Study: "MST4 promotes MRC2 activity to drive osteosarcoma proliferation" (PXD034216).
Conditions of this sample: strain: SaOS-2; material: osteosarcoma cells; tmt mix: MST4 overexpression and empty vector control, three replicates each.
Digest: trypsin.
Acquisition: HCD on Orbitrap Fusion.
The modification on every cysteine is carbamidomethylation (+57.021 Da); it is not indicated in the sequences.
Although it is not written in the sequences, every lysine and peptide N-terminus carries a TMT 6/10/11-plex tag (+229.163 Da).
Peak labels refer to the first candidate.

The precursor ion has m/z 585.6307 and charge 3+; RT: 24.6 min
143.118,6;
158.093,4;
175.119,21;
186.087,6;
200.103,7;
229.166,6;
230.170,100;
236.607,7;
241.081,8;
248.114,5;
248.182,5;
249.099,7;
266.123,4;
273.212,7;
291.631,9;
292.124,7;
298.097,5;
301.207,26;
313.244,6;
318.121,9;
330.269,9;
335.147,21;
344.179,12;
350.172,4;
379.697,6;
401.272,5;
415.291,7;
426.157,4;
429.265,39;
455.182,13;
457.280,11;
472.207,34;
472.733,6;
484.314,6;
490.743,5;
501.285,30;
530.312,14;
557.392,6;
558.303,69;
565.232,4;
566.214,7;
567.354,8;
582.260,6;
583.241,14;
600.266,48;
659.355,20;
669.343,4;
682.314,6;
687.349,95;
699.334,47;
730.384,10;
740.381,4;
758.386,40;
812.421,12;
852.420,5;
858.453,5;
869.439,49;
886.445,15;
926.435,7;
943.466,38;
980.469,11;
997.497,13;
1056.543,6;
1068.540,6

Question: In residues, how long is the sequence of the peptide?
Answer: 13 residues long.

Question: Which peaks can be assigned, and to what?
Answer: 175.119 y1, 335.147 y2, 472.207 y3, 236.607 y3++, 600.266 y4, 699.334 y5, 350.172 y5++, 812.421 y6, 869.439 y7, 997.497 y8, 1068.540 y9, 301.207 b1, 429.265 b2, 558.303 b3, 687.349 b4, 758.386 b5, 886.445 b6, 943.466 b7, 1056.543 b8, 158.093 y1-NH3, 318.121 y2-NH3, 455.182 y3-NH3, 583.241 y4-NH3, 292.124 y4-NH3++, 682.314 y5-NH3, 852.420 y7-NH3, 980.469 y8-NH3, 490.743 y8-NH3++, 669.343 b4-H2O, 740.381 b5-H2O, 926.435 b7-NH3, 273.212 a1, 401.272 a2, 530.312 a3, 659.355 a4, 858.453 a6, 186.087 internal QG, 200.103 internal AQ, 266.123 internal QH, 298.097 internal HC, 426.157 internal QHC, 230.170 whole tag

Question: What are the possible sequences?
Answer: AQEEAQGLVQHCR [secure, 99%]

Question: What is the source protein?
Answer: Protein downstream neighbor of Son (DONSON, Q9NYP3), residues 179 to 191.

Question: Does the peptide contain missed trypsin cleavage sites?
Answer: Zero.